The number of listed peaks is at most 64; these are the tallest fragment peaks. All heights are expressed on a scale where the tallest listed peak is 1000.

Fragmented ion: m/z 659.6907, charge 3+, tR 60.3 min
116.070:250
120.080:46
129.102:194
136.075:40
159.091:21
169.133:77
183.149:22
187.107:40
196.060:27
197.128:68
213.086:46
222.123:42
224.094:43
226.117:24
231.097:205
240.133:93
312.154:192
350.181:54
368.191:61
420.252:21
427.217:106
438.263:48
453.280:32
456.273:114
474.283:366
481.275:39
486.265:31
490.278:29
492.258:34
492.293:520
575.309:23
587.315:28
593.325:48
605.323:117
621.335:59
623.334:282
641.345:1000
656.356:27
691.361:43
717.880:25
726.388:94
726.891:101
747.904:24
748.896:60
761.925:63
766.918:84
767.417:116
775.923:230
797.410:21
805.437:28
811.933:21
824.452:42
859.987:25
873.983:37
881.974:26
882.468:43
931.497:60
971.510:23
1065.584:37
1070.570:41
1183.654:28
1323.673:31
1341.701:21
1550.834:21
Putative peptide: [Gln->pyro-Glu]-QKQIWRIEGSNKVPVDP (very high, 99%)
Theoretical neutral mass: 1976.0480 Da
Precursor mass error: +1.2 ppm
Intensity explained: 40%
Backbone bonds with an ion: 11 of 16
Protein match: Gelsolin (GSN, P06396)
Protein positions: 446-462
Species: Homo sapiens
Neutral mass: 1976.050 Da
Order not shown by the fragments: Q1-K2, W5-E8, G9-S10
Peaks accounted for: y1 (116.070), b13^2 (775.923), y2 (231.097), y3-18 (312.154), b10^2 (605.323), b13-18^2 isotope (767.417), IWR internal (456.273), y4 (427.217), b12^2 isotope (726.891), b12^2 (726.388), b2 (240.133), b13-18^2 (766.918), b3 (368.191), b16^2 (931.497), y13^2 (748.896), b3-18 (350.181), y2-18 (213.086), b14^2 (824.452), b2-18 (222.123), b4 (481.275), b8 (1065.584), b15^2 (873.983), a4 (453.280), b11 (1323.673), y14^2 (805.437), b12-17^2 (717.880), Imm-W (159.091), b13 (1550.834)

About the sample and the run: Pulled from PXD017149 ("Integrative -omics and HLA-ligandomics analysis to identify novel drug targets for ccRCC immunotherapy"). Sample from Homo sapiens. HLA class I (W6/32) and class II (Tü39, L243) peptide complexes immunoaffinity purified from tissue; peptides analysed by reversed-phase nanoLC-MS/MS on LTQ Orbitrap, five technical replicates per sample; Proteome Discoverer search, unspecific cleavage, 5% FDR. Sample conditions: material: tumor tissue; clinical group: clear cell renal cell carcinoma; extract: HLA class II peptides (Tü39 and L243 immunoprecipitation). Enzyme field: none; sample not digested. Instrument: LTQ Orbitrap, HCD.